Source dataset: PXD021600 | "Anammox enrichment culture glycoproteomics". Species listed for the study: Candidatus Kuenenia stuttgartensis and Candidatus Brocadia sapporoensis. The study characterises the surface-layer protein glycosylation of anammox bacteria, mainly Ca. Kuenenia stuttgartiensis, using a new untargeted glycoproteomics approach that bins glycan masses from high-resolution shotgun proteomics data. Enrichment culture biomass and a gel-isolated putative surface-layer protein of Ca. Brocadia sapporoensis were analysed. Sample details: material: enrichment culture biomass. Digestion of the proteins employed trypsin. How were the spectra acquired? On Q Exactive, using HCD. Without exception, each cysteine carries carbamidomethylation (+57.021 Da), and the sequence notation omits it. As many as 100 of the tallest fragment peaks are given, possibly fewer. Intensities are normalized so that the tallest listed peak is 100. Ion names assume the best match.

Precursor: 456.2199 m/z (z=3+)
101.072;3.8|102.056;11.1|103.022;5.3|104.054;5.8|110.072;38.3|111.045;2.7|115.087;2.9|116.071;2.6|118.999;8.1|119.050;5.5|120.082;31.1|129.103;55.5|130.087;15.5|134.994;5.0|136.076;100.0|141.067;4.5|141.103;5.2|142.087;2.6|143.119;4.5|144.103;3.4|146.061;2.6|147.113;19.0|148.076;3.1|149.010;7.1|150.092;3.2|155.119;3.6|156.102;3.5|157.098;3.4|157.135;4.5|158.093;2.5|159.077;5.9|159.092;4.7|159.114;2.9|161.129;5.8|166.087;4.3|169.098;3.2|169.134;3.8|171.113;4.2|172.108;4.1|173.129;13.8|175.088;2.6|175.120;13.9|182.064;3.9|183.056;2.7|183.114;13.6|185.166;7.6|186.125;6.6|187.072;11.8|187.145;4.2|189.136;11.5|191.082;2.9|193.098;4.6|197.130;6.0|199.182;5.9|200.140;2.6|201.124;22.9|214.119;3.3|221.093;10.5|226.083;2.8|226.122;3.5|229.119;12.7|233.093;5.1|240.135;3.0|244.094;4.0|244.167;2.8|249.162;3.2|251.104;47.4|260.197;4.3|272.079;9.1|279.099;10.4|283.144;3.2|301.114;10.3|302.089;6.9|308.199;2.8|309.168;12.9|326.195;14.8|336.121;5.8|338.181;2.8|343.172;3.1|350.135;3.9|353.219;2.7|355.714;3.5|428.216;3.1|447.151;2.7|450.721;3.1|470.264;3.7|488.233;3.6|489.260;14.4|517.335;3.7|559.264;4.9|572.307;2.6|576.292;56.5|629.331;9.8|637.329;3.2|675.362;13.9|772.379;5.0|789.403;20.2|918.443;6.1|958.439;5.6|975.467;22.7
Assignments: 102.06 is E immonium, 110.07 is H immonium, 136.08 is Y immonium, 159.08 is internal GE-CO, 172.11 is y1-NH3, 186.13 is internal NV-CO, 187.07 is internal GE, 189.14 is y1, 193.10 is internal YG-CO, 201.12 is a2, 214.12 is internal NV, 221.09 is internal YG, 226.08 is internal EN-H2O, 229.12 is b2, 233.09 is internal SY-H2O, 244.09 is internal EN, 251.10 is internal SY, 279.10 is internal DY, 301.11 is internal GEN, 309.17 is y2-NH3, 326.20 is y2, 336.12 is internal DYG, 338.18 is y5++, 350.14 is internal YGE, 450.72 is y7-H2O++, 488.23 is y8++, 489.26 is y3, 559.26 is y4-NH3, 576.29 is y4, 675.36 is y5, 772.38 is y6-NH3, 789.40 is y6, 918.44 is y7, 958.44 is y8-NH3, 975.47 is y8
Best match: IDYGENVSYHR[+14.0157]
Assignment confidence: 85%
Other candidates: none
Monoisotopic mass: 1365.6313 Da
Share of listed intensity explained: 56%
Bonds covered: 9 of 10
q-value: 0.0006